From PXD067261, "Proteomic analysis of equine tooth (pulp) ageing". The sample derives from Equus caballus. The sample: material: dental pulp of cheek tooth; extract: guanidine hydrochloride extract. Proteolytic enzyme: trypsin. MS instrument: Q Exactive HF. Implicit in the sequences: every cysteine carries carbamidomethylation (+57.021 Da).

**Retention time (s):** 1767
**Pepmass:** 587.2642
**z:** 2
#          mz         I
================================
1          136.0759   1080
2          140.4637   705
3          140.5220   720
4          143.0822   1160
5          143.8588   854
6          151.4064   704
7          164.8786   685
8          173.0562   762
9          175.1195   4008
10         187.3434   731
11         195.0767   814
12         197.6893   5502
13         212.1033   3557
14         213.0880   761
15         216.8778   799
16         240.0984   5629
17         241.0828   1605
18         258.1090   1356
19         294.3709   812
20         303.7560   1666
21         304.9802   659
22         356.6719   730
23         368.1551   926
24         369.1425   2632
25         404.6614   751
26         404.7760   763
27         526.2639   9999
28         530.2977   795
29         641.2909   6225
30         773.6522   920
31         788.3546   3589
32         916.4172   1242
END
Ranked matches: {"QEQFN[Deamidated]STYR": "firm"}
PTMs: deamidation on N5
Calculated mass: 1172.5098 Da
Matched intensity: 61%
Backbone bonds with an ion: 5 of 8
Source protein: Immunoglobulin heavy constant mu (IGHM, A0A5F5PLA4)
Species: Equus caballus
Neutral mass: 1172.514 Da
Order not shown by the fragments: Q1-E2, S6-Y8
Peak identities:
- Y immonium, 136.0759
- y(1), 175.1195
- b(2)-H2O, 240.0984
- b(2)-NH3, 241.0828
- b(2), 258.1090
- b(3)-H2O, 368.1551
- b(3)-NH3, 369.1425
- y(4), 526.2639
- y(5), 641.2909
- y(6), 788.3546
- y(7), 916.4172